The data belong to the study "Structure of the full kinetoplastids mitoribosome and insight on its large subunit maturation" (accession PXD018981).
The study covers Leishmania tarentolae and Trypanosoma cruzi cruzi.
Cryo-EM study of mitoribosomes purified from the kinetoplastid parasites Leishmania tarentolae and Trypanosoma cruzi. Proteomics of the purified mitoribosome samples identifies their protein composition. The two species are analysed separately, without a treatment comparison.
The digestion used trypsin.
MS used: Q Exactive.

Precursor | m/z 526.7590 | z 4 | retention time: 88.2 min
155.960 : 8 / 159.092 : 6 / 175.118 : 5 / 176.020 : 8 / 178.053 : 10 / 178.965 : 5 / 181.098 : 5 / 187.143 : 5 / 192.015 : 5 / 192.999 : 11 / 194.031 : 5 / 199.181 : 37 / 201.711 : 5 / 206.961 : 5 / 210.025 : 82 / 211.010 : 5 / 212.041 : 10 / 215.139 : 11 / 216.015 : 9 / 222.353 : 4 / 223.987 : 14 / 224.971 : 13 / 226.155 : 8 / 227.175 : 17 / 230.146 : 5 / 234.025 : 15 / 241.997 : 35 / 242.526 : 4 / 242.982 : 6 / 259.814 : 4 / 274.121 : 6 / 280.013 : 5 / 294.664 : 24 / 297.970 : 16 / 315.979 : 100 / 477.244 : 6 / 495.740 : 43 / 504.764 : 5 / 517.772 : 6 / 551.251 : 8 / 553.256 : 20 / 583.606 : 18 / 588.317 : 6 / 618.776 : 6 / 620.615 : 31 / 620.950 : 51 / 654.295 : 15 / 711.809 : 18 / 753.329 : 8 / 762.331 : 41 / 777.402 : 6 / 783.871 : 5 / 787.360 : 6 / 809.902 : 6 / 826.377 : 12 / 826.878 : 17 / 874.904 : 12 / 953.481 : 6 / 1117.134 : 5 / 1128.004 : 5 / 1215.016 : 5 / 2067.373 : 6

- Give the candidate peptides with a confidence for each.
  LLEPKTDAMDWTDERQR
Chance of being right: 99%

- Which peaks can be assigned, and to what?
  y1 = 175.118 | y3++ = 230.146 | y4 = 588.317 | y4++ = 294.664 | y7++ = 495.740 | y8++ = 553.256 | y9++ = 618.776 | y10++ = 654.295 | y11++ = 711.809 | y12++ = 762.331 | y13++ = 826.377 | y13+++ = 551.251 | y14++ = 874.904 | y14+++ = 583.606 | b2 = 227.175 | y6-NH3 = 787.360 | y12-H2O++ = 753.329 | a2 = 199.181 | Imm-W = 159.092 | y13++ 13C = 826.878

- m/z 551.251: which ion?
  m/z 551.251 is labelled y13+++, which refers to the last 13 residues (KTDAMDWTDERQR), charge 3+.

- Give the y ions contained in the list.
  y1, y3, y4, y7, y8, y9, y10, y11, y12, y13 and y14.